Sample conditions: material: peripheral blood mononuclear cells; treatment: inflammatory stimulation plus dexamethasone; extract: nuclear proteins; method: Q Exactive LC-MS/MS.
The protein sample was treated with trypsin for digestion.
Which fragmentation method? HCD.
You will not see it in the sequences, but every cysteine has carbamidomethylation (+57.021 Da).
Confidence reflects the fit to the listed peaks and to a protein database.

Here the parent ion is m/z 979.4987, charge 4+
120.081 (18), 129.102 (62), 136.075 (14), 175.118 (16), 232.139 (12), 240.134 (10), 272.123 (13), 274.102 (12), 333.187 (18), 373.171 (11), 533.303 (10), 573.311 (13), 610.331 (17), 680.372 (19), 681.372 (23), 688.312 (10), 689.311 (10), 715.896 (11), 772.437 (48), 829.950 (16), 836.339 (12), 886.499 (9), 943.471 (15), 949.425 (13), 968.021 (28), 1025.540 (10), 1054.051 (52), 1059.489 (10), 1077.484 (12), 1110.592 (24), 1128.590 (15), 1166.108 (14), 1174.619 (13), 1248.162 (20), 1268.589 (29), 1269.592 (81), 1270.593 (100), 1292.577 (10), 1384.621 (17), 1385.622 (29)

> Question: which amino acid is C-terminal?
R = arginine.

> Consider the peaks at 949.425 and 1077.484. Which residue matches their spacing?
With a residue mass of 128.059, glutamine (Q) matches the gap of 128.059.

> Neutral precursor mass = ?
3913.966 Da. Working: subtract the proton mass 1.00728 from the m/z, then multiply by 4.

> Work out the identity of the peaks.
imm F (120.081); imm Y (136.075); y1 (175.118); y2 (232.139); int. GTD (274.102); y11 2+ (573.311); y6 (610.331); y13 2+ (680.372); y7 (681.372); y14 2+ (715.896); y15 2+ (772.437); y16 2+ (829.950); b8 (836.339); y17 2+ (886.499); b9 (949.425); y18 2+ (968.021); y19 2+ (1025.540); y20 2+ (1054.051); b10-H2O (1059.489); b10 (1077.484); y21 2+ (1110.592); y11-NH3 (1128.590); y22-NH3 2+ (1166.108); y22 2+ (1174.619); y23 2+ (1248.162); b23-H2O 2+ (1269.592); b12 (1292.577)

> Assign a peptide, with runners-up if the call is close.
KGTDDSMTLQSQKFQIGDYLDIAITPPNRAPPPSGR, probability 99%

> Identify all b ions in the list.
b8, b9, b10 and b12.

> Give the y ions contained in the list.
y1, y2, y6, y7, y11, y13, y14, y15, y16, y17, y18, y19, y20, y21, y22 and y23.

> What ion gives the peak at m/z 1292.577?
m/z 1292.577 = b12; the first 12 residues (KGTDDSMTLQSQ), charge 1+.